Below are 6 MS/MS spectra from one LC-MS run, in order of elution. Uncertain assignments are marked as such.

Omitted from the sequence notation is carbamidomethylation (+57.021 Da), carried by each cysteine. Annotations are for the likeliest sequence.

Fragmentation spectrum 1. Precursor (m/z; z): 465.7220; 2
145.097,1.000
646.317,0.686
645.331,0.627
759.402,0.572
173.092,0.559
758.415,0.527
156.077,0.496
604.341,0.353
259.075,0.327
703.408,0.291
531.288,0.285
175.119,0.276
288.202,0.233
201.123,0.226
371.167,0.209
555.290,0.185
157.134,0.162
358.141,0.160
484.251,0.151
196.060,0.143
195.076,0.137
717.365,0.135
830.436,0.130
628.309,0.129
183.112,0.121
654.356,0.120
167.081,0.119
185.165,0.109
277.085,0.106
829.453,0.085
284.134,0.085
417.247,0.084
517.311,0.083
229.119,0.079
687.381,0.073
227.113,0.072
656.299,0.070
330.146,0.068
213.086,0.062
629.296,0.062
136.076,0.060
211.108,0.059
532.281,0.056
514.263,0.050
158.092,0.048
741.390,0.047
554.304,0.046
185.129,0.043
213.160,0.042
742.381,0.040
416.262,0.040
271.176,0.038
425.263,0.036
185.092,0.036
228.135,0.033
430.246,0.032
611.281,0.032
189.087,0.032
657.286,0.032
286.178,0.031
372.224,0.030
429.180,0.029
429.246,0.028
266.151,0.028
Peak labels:
- 156.077: y1
- 259.075: b2-H2O
- 371.167: y4
- 555.290: y6
- 358.141: b3-H2O
- 484.251: y5
- 654.356: y7
- 277.085: b2
- 284.134: y3
- 227.113: y2
- 213.086: b2-CH4SO
- 629.296: b6-H2O
- 429.180: b4-H2O
Match: EM[+15.9949]VALSGAH
Estimated confidence: 99%
Lower-ranked matches: nothing close
Neutral mass: 929.429 Da
Termini: one end was not made by the enzyme

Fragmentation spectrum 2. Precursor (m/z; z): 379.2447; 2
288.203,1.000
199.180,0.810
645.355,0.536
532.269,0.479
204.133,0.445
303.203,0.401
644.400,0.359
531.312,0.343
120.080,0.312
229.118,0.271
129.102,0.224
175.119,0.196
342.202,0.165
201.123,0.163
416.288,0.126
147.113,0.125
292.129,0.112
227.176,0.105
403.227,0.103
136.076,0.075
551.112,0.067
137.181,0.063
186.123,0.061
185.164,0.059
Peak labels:
- 199.180: a2
- 204.133: y2
- 303.203: y3
- 644.400: y6
- 531.312: y5
- 229.118: internal LD
- 129.102: y1-H2O
- 342.202: b3
- 201.123: internal LD-CO
- 416.288: y4
- 147.113: y1
- 227.176: b2
- 186.123: y2-H2O
Match: ILDIVGK
Estimated confidence: 99%
Lower-ranked matches: nothing close
Protein's organism: Olea europaea
Neutral mass: 756.475 Da
Termini: one end was not made by the enzyme

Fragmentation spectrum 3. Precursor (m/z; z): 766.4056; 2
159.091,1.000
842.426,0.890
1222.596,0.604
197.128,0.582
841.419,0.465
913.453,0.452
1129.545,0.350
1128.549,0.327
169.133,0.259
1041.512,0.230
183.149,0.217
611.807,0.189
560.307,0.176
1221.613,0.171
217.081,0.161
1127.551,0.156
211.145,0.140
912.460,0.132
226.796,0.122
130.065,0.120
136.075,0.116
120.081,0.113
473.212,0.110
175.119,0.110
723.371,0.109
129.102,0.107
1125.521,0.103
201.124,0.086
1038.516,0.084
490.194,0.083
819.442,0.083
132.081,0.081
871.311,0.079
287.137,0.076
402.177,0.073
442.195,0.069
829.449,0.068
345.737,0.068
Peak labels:
- 1222.596: y11
- 197.128: b2
- 169.133: a2
- 611.807: y11²⁺
- 560.307: y5
- 136.075: imm. Y
- 723.371: y6
- 129.102: y1-H2O
- 1125.521: y10
- 1038.516: y9
Match: VPIPSSN[+0.9840]IYAINDK
Estimated confidence: 85%
Lower-ranked matches: nothing close
Neutral mass: 1530.797 Da

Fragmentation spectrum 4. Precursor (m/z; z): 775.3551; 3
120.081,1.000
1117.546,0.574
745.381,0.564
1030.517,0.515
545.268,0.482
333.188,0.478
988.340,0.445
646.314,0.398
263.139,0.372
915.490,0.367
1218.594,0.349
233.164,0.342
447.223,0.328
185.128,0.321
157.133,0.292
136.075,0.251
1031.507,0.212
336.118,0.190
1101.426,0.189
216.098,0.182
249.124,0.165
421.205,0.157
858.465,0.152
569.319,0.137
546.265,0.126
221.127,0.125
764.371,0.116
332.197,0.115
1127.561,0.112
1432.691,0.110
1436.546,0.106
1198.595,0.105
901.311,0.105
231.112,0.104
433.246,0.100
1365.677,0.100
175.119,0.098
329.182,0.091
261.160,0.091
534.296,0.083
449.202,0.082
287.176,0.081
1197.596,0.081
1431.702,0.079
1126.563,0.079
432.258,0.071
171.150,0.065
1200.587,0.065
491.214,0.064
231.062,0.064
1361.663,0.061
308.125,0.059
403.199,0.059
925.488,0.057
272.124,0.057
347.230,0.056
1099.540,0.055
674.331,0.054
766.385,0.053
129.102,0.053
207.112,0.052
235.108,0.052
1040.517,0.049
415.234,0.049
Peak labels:
- 120.081: imm. F
- 333.188: y3
- 233.164: a2
- 136.075: imm. Y
- 569.319: y5
- 1198.595: y11 13C
- 175.119: y1
- 261.160: b2
- 1197.596: y11
- 1431.702: y13
- 1126.563: y10
- 432.258: y4
- 491.214: b4
- 925.488: y8
- 272.124: internal DGV
- 415.234: y4-NH3
Match: FIDDMDGVAYASNNEIHVSAR
Estimated confidence: 98%
Lower-ranked matches: nothing close
Neutral mass: 2323.043 Da
Termini: one end was not made by the enzyme

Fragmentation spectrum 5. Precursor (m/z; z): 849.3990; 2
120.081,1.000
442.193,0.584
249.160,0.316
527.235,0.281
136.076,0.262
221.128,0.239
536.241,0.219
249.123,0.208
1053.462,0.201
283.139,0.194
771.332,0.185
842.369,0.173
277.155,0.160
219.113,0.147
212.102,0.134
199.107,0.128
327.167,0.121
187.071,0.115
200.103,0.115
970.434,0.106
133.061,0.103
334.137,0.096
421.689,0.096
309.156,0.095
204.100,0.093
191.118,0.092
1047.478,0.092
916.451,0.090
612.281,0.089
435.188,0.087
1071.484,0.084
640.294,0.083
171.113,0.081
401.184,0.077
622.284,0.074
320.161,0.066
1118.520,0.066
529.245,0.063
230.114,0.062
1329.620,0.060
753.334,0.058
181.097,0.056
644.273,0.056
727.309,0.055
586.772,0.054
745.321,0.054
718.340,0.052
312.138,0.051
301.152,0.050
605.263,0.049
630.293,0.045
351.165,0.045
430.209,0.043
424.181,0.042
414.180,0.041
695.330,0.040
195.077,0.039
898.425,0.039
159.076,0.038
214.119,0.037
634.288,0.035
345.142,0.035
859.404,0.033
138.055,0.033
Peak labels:
- 120.081: imm. F
- 442.193: internal PTQD
- 249.160: a2
- 136.076: imm. Y
- 283.139: internal AQT-H2O
- 277.155: b2
- 327.167: internal PTQ
- 187.071: y2-NH3
- 133.061: y1
- 334.137: y3-NH3
- 309.156: internal PTQ-H2O
- 204.100: y2
- 1047.478: b9
- 916.451: b8
- 435.188: y4-NH3
- 640.294: internal PTQDPT
- 401.184: internal PTMA
- 320.161: internal TFA
- 1118.520: b10
- 529.245: internal PTMAQ
- 1329.620: b12-H2O
- 718.340: b6
- 301.152: internal AQT
- 630.293: internal PTMAQT
- 351.165: y3
- 898.425: b8-H2O
- 634.288: y6-NH3
- 345.142: internal TQD
Match: LYPTQDPTMAQTFAN
Estimated confidence: 99%
Lower-ranked matches: nothing close
Protein's organism: Olea europaea
Neutral mass: 1696.783 Da
Termini: one end was not made by the enzyme

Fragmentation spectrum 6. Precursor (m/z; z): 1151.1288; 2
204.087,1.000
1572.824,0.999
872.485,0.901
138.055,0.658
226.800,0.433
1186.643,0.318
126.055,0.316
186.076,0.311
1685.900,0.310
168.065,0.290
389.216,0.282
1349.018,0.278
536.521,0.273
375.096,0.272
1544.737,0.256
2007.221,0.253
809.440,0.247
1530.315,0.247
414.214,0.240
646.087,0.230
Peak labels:
- 1572.824: y15
- 872.485: y8
- 1186.643: y11
- 1685.900: y16
- 389.216: b4
Match: AFIGINIGTDISNLPSATDIIR
Estimated confidence: 60%
Lower-ranked matches: nothing close
Neutral mass: 2300.243 Da

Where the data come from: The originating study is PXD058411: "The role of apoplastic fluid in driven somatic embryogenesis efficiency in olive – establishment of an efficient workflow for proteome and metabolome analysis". Sample origin: Olea europaea subsp. europaea. Conditioned medium centrifuged, filtered (0.45/0.22 µm), lyophilized, TCA/acetone precipitated (or loaded directly), S-Trap trypsin digestion, C18 StageTip cleanup; nanoLC on 50 cm C18, 90 min gradient, Orbitrap Exploris 240 positive DDA top20 HCD. Experimental condition: strain: cultivar Galega vulgar, embryogenic line; material: conditioned culture medium (secretome). Digestion enzyme: trypsin. Run on Orbitrap Exploris 240.